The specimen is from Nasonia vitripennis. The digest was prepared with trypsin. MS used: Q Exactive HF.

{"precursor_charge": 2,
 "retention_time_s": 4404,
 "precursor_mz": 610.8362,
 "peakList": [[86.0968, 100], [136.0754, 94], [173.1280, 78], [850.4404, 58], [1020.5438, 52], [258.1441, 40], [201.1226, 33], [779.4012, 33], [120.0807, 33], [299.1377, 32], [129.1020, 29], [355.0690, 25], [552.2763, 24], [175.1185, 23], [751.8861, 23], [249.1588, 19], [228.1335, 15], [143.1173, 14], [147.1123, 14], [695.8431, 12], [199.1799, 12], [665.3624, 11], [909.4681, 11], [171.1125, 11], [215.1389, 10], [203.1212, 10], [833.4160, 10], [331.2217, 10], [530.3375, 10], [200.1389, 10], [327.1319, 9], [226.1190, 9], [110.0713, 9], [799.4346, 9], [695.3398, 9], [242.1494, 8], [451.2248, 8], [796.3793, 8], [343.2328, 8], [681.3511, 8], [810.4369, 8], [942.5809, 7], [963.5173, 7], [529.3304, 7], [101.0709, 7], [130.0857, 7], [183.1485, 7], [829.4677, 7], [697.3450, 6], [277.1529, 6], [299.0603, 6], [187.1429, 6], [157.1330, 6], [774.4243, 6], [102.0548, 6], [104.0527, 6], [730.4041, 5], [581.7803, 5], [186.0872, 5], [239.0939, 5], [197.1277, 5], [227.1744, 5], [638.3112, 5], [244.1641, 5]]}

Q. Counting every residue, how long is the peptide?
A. Length: 11 residues.

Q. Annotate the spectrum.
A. Imm-L/I at 86.0968, Imm-E at 102.0548, Imm-F at 120.0807, internal-LG-CO at 143.1173, internal-LG at 171.1125, a2 at 173.1280, y1 at 175.1185, internal-AN at 186.0872, internal-LT-CO at 187.1429, internal-LT-H2O at 197.1277, internal-NL-CO at 200.1389, b2 at 201.1226, internal-LT at 215.1389, internal-NL at 228.1335, internal-GLA at 242.1494, b3 at 258.1441, y3 at 451.2248, y4 at 552.2763, y5 at 665.3624, y6 at 779.4012, y7-NH3 at 833.4160, y7 at 850.4404, y8 at 963.5173, y9 at 1020.5438

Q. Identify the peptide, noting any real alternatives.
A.
1. SLGLANLTFER (prob. 99%)
Likely interfering peptide: DLKPENLLLDSQGYVK [z=3] - y1 at 147.1123, y6 at 681.3511, b6 at 697.3450, y7 at 796.3793, b7 at 810.4369, y8 at 909.4681